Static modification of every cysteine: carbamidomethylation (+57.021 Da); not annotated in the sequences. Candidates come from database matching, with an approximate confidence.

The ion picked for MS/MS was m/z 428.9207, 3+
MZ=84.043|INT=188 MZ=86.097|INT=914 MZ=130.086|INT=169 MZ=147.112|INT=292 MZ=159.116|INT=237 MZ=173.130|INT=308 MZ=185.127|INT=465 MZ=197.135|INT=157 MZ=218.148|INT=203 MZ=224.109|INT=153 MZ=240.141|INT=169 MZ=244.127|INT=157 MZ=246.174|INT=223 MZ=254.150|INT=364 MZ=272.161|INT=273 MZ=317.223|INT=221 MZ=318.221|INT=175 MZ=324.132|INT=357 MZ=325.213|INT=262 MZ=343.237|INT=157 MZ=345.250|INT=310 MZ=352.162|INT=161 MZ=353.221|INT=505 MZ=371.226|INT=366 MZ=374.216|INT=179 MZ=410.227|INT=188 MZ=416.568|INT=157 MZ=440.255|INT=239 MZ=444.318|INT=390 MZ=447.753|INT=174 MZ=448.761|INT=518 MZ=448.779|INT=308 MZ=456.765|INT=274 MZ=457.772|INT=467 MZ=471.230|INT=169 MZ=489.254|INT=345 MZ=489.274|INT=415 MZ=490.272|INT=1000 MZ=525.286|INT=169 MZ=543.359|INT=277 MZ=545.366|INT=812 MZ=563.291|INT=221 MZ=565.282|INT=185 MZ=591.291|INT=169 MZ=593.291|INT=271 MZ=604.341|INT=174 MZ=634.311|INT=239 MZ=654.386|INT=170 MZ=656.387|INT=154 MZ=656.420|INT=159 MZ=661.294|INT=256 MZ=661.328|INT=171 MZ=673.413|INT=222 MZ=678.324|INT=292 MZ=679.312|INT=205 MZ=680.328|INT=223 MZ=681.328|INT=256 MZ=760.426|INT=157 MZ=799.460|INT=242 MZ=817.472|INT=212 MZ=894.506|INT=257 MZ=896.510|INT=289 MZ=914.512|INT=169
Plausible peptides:
#1 LASVPGSQTVVVK | very high, 99%
PTMs: none
Formula: C57H101N15O18
Calculated mass: 1283.7449 Da
Mass error: -3.6 ppm
Intensity explained: 42%
From protein: Podocalyxin (PODXL, O00592)
Location: 399-411
Observed mass: 1283.740 Da
Annotated peaks: 147.112 (y1+); 345.250 (y3+); 173.130 (y3++); 444.318 (y4+); 545.366 (y5+); 673.413 (y6+); 817.472 (y8+); 457.772 (y9++); 185.127 (b2+); 272.161 (b3+); 371.226 (b4+); 130.086 (y1-NH3+); 656.387 (y6-NH3+); 799.460 (y8-H2O+); 896.510 (y9-H2O+); 448.761 (y9-H2O++); 254.150 (b3-H2O+); 353.221 (b4-H2O+); 84.043 (Imm-Q-NH3); 86.097 (Imm-L/I)

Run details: The sample derives from Homo sapiens. Tryptic digest of 4 µg cell lysate injected directly onto a 2 m, 100 µm i.d. monolithic silica C18 capillary column; 8 h gradient at 500 nL/min; TripleTOF 5600. Digestion was done with trypsin. Acquisition was done on TripleTOF 5600.